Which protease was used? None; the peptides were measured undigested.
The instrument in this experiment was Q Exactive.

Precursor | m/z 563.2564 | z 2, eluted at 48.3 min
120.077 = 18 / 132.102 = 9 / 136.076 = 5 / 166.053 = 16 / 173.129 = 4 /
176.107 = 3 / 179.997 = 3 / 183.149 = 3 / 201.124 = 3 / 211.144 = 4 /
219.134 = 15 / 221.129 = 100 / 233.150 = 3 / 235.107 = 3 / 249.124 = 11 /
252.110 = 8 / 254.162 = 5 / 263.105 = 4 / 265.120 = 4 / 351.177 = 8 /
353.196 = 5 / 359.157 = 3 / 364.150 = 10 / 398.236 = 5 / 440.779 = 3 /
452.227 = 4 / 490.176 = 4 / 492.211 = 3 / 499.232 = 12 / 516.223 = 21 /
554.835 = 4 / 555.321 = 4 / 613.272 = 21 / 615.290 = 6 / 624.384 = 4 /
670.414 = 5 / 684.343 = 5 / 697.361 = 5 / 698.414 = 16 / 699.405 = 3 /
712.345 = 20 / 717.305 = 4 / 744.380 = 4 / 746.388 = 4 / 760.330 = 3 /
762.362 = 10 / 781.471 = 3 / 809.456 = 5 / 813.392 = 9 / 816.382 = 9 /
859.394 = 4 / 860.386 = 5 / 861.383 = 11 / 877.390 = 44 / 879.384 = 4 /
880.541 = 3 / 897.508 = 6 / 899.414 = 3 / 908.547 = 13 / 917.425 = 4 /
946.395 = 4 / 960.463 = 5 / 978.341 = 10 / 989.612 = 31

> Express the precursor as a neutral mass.
From (m/z − 1.00728) × 2 we get 1124.498 Da.

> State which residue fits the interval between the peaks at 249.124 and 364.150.
The spacing of 115.026 matches aspartate (D), whose residue mass is 115.027.

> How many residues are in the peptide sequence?
9 residues.

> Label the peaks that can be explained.
a2 221.129; y7 877.390; y4 516.223; y1 166.053; internal-DFVH 499.232; b7 861.383; b2 249.124; y6 762.362; b3 364.150; y7-CH4SO 813.392; internal-HN 252.110; internal-VHN 351.177; y5 615.290; b8 960.463; internal-FD 263.105; y2 265.120; y4-CH4SO 452.227; y2-CH4SO 201.124; internal-FD-CO 235.107

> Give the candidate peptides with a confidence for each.
TFDFVHNVM[+15.9949] (99%)

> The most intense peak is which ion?
Peak at m/z 221.129, assigned a2: the first 2 residues (TF), charge 1+, minus CO.

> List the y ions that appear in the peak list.
y1, y2, y4, y5, y6 and y7.

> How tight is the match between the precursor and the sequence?
The calculated m/z equals 563.2553; accordingly, the error equals +1.9 ppm.